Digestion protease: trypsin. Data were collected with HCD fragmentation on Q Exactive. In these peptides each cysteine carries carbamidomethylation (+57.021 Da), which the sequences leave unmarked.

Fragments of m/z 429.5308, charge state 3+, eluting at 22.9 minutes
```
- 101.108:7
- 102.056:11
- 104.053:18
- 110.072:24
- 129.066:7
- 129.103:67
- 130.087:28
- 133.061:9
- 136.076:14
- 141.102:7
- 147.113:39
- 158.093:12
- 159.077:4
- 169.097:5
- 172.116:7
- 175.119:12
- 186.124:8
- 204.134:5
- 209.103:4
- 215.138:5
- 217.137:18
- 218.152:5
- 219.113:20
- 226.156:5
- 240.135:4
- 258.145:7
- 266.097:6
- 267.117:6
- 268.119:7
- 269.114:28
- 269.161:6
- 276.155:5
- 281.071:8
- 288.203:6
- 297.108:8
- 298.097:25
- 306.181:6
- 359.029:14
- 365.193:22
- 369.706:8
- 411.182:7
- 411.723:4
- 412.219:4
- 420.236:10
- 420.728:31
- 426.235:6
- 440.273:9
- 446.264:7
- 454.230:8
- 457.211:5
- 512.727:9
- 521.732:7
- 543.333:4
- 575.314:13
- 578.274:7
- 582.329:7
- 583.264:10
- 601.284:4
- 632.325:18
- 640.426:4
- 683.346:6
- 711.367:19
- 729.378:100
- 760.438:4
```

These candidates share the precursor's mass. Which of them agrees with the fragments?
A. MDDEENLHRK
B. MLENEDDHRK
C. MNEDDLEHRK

B
Tally of matched b and y ions: 3 for A, 5 for B and 3 for C.

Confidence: 0.99
Peak annotations: 147.113 y1, 440.273 y3, 457.211 y7++, 521.732 y8++, 578.274 y9++, 129.103 y1-H2O, 130.087 y1-NH3, 512.727 y8-H2O++, 217.137 a2, 101.108 imm. K, 102.056 imm. E, 104.053 imm. M, 110.072 imm. H
Probable co-eluting peptide: KPGEGLEK, 2+, precursor 429.24. Ions: 226.156 b2, 276.155 y2, 412.219 b4, 446.264 y4, 582.329 b6, 632.325 y6, 711.367 b7, 729.378 y7